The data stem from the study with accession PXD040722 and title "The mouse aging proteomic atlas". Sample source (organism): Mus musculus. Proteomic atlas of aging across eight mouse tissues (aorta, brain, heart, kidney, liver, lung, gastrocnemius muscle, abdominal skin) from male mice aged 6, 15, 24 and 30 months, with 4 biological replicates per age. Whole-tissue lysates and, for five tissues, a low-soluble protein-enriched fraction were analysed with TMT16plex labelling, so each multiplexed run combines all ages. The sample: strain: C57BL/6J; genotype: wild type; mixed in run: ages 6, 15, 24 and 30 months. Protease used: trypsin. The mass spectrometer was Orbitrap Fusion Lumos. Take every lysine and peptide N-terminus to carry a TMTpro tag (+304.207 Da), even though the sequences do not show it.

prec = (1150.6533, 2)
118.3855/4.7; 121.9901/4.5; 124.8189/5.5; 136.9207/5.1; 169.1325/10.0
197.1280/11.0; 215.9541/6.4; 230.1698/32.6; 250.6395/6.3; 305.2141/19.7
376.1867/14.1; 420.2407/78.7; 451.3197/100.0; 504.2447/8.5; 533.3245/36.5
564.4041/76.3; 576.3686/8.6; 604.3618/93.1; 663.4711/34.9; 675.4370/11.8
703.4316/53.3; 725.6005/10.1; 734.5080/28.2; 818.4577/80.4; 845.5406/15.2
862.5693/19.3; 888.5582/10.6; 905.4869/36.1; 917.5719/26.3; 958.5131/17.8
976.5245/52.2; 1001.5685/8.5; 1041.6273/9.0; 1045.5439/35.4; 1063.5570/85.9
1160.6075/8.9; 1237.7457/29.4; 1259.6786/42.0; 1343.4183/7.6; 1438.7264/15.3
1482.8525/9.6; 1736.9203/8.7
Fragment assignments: no ion series assigned
Candidate: unassigned